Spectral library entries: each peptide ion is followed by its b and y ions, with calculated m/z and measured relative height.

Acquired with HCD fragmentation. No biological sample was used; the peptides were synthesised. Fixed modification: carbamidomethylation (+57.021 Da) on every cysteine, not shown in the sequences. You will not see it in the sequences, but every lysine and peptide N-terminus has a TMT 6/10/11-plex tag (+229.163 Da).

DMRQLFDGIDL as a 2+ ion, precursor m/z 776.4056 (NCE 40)
(1207.614, 10) [y10+] (1192.598, 10) [b8+] (1135.577, 6) [b7+] (873.481, 4) [b5+] (760.397, 3) [b4+] (710.858, 24) [b10++] (653.345, 7) [b9++] (632.339, 7) [b3+] (596.803, 39) [b8++] (568.292, 100) [b7++]
(510.779, 11) [b6++] (476.238, 7) [b2+] (437.244, 8) [b5++] (345.197, 29) [b1+] (247.129, 12) [y2+] (132.102, 7) [y1+]

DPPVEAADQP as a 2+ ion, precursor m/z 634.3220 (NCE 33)
(1152.573, 16) [b9+] (1024.515, 39) [b8+] (909.488, 26) [b7+] (838.451, 43) [b6+] (767.414, 100) [b5+] (638.371, 72) [b4+] (442.250, 22) [b2+] (345.197, 32) [b1+] (244.129, 2) [y2+] (116.071, 40) [y1+]

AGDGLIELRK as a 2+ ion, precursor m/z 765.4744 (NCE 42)
(1229.741, 13) [y9+] (1154.673, 7) [b9+] (1057.693, 67) [y7+] (998.572, 11) [b8+] (887.588, 9) [y5+] (885.488, 42) [b7+] (774.503, 9) [y4+] (756.445, 38) [b6+] (645.461, 61) [y3+] (643.361, 60) [b5+]
(615.374, 39) [y9++] (577.840, 6) [b9++] (532.377, 11) [y2+] (530.277, 29) [b4+] (529.350, 34) [y7++] (473.256, 91) [b3+] (376.276, 100) [y1+] (358.229, 16) [b2+] (301.207, 34) [b1+]

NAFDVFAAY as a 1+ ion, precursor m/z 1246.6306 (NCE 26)
(1065.557, 100) [b8+] (994.520, 100) [b7+] (923.482, 85) [b6+] (776.414, 76) [b5+] (677.346, 87) [b4+] (562.319, 16) [b3+] (415.250, 12) [b2+] (344.213, 8) [b1+]

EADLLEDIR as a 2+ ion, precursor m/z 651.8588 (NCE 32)
(1128.599, 2) [b8+] (1015.515, 53) [b7+] (944.505, 3) [y8+] (900.488, 5) [b6+] (873.468, 1) [y7+] (771.445, 7) [b5+] (758.441, 8) [y6+] (658.361, 9) [b4+] (545.277, 18) [b3+] (430.250, 3) [b2+]
(403.230, 3) [y3+] (359.213, 5) [b1+] (288.203, 100) [y2+] (175.119, 9) [y1+]

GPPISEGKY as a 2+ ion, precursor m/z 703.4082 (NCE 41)
(1119.625, 63) [y8+] (1022.572, 54) [y7+] (925.519, 24) [y6+] (867.477, 15) [b7+] (812.435, 100) [y5+] (810.456, 29) [b6+] (725.403, 30) [y4+] (681.413, 21) [b5+] (612.871, 8) [b8++] (596.361, 75) [y3+]
(594.381, 33) [b4+] (560.316, 26) [y8++] (539.339, 16) [y2+] (481.297, 5) [b3+] (384.244, 34) [b2+] (287.192, 98) [b1+]

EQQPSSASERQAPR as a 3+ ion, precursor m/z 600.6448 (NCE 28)
(1173.558, 8) [b9+] (813.408, 21) [b13++] (764.881, 35) [b12++] (729.363, 10) [b11++] (721.361, 33) [y13++] (665.333, 15) [b10++] (615.330, 63) [b3+] (501.260, 10) [y9++] (487.271, 14) [b2+] (471.267, 15) [y4+]
(359.213, 18) [b1+] (343.209, 9) [y3+] (314.188, 100) [y5++] (272.172, 18) [y2+] (175.119, 18) [y1+]

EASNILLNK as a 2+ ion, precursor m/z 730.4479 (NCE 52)
(857.493, 3) [b6+] (744.409, 12) [b5+] (631.325, 71) [b4+] (517.282, 45) [b3+] (490.319, 12) [y2+] (430.250, 42) [b2+] (376.276, 20) [y1+] (359.213, 100) [b1+]

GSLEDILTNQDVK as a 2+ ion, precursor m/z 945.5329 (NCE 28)
(1415.722, 29) [b11+] (1159.688, 29) [y8+] (1046.604, 29) [y7+] (957.545, 29) [b7+] (933.520, 29) [y6+] (844.461, 29) [b6+] (832.473, 14) [y5+] (731.377, 86) [b5+] (616.350, 14) [b4+] (487.308, 14) [b3+]
(475.344, 100) [y2+] (376.276, 57) [y1+]

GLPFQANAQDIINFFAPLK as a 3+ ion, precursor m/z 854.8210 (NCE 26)
(1497.826, 11) [b12+] (1384.742, 14) [b11+] (1271.658, 16) [b10+] (1178.714, 11) [y8+] (1156.631, 7) [b9+] (1065.629, 23) [y7+] (1028.573, 14) [b8+] (957.536, 10) [b7+] (951.586, 12) [y6+] (843.493, 15) [b6+]
(804.518, 44) [y5+] (772.456, 10) [b5+] (657.450, 47) [y4+] (644.397, 9) [b4+] (586.413, 100) [y3+] (489.360, 2) [y2+] (400.276, 19) [b2+] (376.276, 18) [y1+] (293.710, 6) [y3++]

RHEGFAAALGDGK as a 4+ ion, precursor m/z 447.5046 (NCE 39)
(998.537, 2) [b7+] (927.500, 2) [b6+] (856.463, 1) [b5+] (605.346, 21) [y4+] (548.324, 11) [y3+] (535.291, 40) [b8++] (499.772, 100) [b7++] (464.254, 76) [b6++] (433.297, 51) [y2+] (428.735, 26) [b5++]
(386.271, 2) [b1+] (376.276, 17) [y1+] (355.201, 6) [b4++] (326.690, 4) [b3++] (262.169, 2) [b2++] (217.152, 1) [y2++] (188.642, 1) [y1++]